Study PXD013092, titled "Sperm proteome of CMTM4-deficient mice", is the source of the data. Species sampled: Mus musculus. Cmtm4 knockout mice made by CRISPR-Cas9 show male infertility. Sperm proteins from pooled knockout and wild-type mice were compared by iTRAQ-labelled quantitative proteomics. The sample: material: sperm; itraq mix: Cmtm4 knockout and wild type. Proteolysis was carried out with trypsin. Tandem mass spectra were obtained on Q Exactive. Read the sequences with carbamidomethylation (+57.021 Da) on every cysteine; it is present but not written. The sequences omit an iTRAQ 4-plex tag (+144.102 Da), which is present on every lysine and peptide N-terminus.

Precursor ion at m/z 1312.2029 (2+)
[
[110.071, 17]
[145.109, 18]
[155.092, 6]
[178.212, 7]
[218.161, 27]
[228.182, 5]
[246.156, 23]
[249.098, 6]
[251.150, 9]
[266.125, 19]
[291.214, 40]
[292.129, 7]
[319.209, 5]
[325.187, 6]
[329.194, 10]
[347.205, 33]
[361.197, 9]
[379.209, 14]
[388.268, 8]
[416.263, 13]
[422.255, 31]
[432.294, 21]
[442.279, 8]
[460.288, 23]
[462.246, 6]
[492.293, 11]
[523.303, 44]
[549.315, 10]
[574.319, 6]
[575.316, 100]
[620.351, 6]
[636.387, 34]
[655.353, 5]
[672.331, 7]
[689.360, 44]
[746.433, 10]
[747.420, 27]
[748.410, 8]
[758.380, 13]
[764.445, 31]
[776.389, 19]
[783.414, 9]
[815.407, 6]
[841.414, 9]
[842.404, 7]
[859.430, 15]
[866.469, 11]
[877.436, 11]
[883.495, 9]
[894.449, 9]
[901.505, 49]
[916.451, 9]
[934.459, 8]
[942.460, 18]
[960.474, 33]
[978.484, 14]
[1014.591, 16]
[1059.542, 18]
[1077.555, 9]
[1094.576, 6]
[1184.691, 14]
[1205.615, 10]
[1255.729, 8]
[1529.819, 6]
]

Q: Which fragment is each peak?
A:
* 291.214 = y1 +K
* 422.255 = y2 +M
* 523.303 = y3 +T
* 636.387 = y4 +L
* 764.445 = y5 +Q
* 901.505 = y6 +H
* 1014.591 = y7 +L
* 1184.691 = y9 +GL
* 1255.729 = y10 +A
* 246.156 = b1 +T
* 347.205 = b2 +T
* 460.288 = b3 +L
* 575.316 = b4 +D
* 689.360 = b5 +N
* 776.389 = b6 +S
* 877.436 = b7 +T
* 978.484 = b8 +T
* 1077.555 = b9 +V
* 1205.615 = b10 +Q
* 746.433 = y5-H2O
* 747.420 = y5-NH3
* 883.495 = y6-H2O
* 1529.819 = y12-NH3
* 329.194 = b2-H2O
* 442.279 = b3-H2O
* 672.331 = b5-NH3
* 758.380 = b6-H2O
* 859.430 = b7-H2O
* 960.474 = b8-H2O
* 1059.542 = b9-H2O
* 218.161 = a1
* 319.209 = a2
* 432.294 = a3
* 251.150 = internal LH
* 266.125 = internal HQ
* 292.129 = internal QY
* 379.209 = internal LHQ
* 492.293 = internal LLHQ
* 110.071 = Imm-H
* 145.109 = cleaved tag

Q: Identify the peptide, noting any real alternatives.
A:
- TTLDNSTTVQYAGLLHQLTMK (0.99)

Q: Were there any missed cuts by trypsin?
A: None.

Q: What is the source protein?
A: Dynein light chain roadblock-type 2 (Dynlrb2, Q9DAJ5), residues 32 to 52.

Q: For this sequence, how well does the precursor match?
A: The m/z calculates to 1312.2038, so the error is -0.7 ppm.